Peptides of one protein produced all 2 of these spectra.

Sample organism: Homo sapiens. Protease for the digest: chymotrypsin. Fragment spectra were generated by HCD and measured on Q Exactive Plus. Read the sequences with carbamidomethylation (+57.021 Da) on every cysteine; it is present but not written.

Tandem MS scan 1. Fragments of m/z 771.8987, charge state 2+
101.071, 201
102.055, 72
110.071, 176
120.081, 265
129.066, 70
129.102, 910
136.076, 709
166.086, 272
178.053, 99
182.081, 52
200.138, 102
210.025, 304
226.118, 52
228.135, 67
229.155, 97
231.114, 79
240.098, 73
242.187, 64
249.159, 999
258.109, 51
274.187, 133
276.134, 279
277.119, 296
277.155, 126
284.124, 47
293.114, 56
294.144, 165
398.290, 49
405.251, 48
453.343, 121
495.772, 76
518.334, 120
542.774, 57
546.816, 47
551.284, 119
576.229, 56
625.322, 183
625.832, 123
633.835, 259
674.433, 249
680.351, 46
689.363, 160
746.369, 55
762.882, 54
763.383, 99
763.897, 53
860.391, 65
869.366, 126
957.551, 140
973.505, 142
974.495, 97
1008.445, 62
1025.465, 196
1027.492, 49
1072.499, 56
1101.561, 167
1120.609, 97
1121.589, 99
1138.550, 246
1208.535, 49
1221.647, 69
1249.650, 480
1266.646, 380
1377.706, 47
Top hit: YIKIRPGEYEQF [confident, 99%]
Annotated peaks: {"a_2": 249.159, "Imm-Y": 136.076, "b_10": 1249.650, "y_10": 1266.646, "y_2-NH3": 277.119, "y_2-H2O": 276.134, "y_1": 166.086, "Imm-F": 120.081, "y_10 2+": 633.835, "b_5": 674.433, "y_9": 1138.550, "Imm-Q": 101.071, "y_8": 1025.465, "b_10 2+": 625.322, "y_2": 294.144, "b_11 2+": 689.363, "b_8": 957.551, "y_7": 869.366, "b_2": 277.155, "b_4": 518.334, "prec-NH3 2+": 763.383, "b_9": 1120.609, "internal EQ-H2O": 240.098, "Imm-E": 102.055, "internal IK": 242.187, "y_8-NH3": 1008.445, "internal EY": 293.114, "internal PGEYE": 576.229, "prec-H2O 2+": 762.882, "internal EQ": 258.109, "internal KIR": 398.290, "b_3": 405.251, "internal PGE": 284.124, "b_11": 1377.706, "b_11-H2O 2+": 680.351}

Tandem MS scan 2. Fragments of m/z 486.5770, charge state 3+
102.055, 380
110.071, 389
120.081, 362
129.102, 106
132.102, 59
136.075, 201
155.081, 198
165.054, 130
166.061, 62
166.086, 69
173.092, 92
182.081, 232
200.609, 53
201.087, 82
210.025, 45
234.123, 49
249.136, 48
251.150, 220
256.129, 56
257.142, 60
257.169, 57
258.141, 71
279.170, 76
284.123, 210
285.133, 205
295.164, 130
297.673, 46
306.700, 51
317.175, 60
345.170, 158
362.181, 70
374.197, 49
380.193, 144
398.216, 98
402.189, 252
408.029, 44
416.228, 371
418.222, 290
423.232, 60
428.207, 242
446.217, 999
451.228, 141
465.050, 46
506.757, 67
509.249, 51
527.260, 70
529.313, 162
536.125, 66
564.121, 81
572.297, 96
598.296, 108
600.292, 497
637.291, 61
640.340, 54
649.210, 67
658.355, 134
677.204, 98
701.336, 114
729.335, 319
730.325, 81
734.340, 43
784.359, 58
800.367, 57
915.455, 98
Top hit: RGMTPGEAEIHFL [confident, 99%]
Annotated peaks: {"b_4": 446.217, "b_6": 600.292, "Imm-H": 110.071, "Imm-E": 102.055, "y_3": 416.228, "Imm-F": 120.081, "b_7": 729.335, "a_4": 418.222, "b_4-H2O": 428.207, "internal IH": 251.150, "internal PGE": 284.123, "internal HF": 285.133, "internal PG": 155.081, "y_4": 529.313, "b_3": 345.170, "internal EIH": 380.193, "internal AEIH": 451.228, "y_5": 658.355, "a_7": 701.336, "y_8": 915.455, "y_3-H2O": 398.216, "a_6": 572.297, "internal EA-CO": 173.092, "internal EA": 201.087, "y_2": 279.170, "internal EIH-H2O": 362.181, "internal EIHF": 527.260, "y_9 2+": 506.757, "a_3": 317.175, "y_1": 132.102, "b_8": 800.367, "internal TPG": 256.129, "y_5-H2O": 640.340}

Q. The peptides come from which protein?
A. Band 4.1-like protein 1 (EPB41L1, Q9H4G0).

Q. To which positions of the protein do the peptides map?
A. RGMTPGEAEIHFL (262-274), YIKIRPGEYEQF (335-346).

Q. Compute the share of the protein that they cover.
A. 25 of 881 residues, which is 3%.